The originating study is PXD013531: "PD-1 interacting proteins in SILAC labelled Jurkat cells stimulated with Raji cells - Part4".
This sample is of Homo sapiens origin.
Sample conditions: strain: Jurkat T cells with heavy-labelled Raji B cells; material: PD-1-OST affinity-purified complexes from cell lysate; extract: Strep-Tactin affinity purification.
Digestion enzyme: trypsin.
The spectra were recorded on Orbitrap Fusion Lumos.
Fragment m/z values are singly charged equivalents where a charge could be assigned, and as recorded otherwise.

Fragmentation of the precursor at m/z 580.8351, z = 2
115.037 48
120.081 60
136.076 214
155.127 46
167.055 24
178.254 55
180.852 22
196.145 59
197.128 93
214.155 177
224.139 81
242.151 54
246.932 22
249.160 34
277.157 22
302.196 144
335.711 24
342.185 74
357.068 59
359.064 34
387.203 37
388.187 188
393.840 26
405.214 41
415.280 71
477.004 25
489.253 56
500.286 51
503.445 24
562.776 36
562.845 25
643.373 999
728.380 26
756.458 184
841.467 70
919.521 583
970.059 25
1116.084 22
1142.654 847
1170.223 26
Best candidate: QLYLPMLFK[Label:13C(6)15N(2)]
Posterior probability: 99%
PTMs: a heavy SILAC label on K9
Molecular formula: C51[13C]6H89N9[15N]2O12S
Calculated monoisotopic mass: 1159.6555 Da
Precursor mass error: +0.1 ppm
Explained intensity: 68%
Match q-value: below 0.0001
Species: Homo sapiens
Measured neutral mass: 1159.656 Da
Residues the ladder does not order: Q1-L2, P5-M6
Peak assignments: 643.37 [y(5)] | 919.52 [y(7)] | 136.08 [Imm-Y] | 388.19 [b(3)-NH3] | 756.46 [y(6)] | 214.16 [a(2)] | 302.20 [y(2)] | 224.14 [b(2)-H2O] | 342.19 [LPM internal] | 415.28 [y(3)] | 841.47 [b(7)-H2O] | 120.08 [Imm-F] | 489.25 [PMLF internal] | 242.15 [b(2)] | 500.29 [b(4)-H2O] | 155.13 [y(1)] | 405.21 [b(3)] | 387.20 [b(3)-H2O] | 249.16 [LY-CO internal] | 728.38 [b(6)-H2O] | 277.16 [LY internal]